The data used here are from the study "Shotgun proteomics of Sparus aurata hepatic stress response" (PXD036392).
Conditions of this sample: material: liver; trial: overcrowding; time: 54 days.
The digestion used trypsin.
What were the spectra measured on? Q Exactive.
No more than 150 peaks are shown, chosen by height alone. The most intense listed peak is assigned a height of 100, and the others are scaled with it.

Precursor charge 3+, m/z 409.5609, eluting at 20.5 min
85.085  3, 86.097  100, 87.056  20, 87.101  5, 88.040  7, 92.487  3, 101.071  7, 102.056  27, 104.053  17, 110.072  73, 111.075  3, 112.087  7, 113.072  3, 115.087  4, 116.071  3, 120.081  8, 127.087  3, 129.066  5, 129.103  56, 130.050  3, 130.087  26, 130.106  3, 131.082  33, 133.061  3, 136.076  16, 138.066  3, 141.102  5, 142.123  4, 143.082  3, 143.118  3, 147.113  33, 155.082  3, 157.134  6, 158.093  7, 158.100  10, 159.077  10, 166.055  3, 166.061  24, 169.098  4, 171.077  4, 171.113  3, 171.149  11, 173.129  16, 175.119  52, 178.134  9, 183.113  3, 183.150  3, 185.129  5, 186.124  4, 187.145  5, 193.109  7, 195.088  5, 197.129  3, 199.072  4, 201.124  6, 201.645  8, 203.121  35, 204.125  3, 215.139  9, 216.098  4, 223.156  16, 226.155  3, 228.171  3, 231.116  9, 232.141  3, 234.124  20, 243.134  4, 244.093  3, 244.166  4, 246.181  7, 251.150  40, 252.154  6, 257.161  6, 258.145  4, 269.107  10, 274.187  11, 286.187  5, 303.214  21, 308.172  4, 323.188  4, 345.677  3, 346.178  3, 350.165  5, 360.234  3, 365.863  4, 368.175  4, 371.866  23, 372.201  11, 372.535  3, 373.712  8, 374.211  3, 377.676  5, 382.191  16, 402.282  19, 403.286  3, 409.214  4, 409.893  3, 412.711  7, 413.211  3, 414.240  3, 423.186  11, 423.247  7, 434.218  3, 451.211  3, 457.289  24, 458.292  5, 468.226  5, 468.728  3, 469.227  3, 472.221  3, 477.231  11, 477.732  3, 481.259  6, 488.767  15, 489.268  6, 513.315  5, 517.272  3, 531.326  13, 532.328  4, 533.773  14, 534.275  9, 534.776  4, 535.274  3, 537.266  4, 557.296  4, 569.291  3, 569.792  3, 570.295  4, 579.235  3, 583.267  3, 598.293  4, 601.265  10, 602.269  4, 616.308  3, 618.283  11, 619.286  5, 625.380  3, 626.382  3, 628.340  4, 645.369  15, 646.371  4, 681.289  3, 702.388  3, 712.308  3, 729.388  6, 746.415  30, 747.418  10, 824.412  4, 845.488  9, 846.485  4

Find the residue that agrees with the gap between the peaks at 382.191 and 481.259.
Gap of 99.068 observed, consistent with residue mass 99.068 for valine (V).

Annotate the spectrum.
175.119,y1 +R
303.214,y2 +K
402.282,y3 +V
201.645,y3²⁺
531.326,y4 +E
645.369,y5 +N
323.188,y5²⁺
746.415,y6 +T
373.712,y6²⁺
845.488,y7 +V
423.247,y7²⁺
488.767,y8²⁺ +M
557.296,y9²⁺ +H
371.866,y9³⁺
251.150,b2 +LH
382.191,b3 +M
481.259,b4 +V
158.093,y1-NH3
286.187,y2-NH3
513.315,y4-H2O
257.161,y4-H2O²⁺
628.340,y5-NH3
729.388,y6-NH3
414.240,y7-H2O²⁺
223.156,a2
173.129,int(VT-CO)
183.113,int(VT-H2O)
201.124,int(VT)
203.121,int(MV-CO)
216.098,int(TN)
228.171,int(VK)
231.116,int(MV)
244.093,int(NE)
269.107,int(HM)
368.175,int(HMV)
469.227,int(HMVT)
86.097,imm L/I
87.056,imm N
102.056,imm E
104.053,imm M
110.072,imm H
112.087,imm R-NH3
87.101,imm L/I iso1
111.075,imm H iso1
204.125,int(MV-CO) iso1
252.154,b2 iso1
372.201,y9³⁺ iso1
372.535,y9³⁺ iso2
374.211,y6²⁺ iso1
403.286,y3 iso1
489.268,y8²⁺ iso1
532.328,y4 iso1
646.371,y5 iso1
747.418,y6 iso1
846.485,y7 iso1

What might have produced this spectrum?
LHMVTNEVKR
Chance of being right: 0.99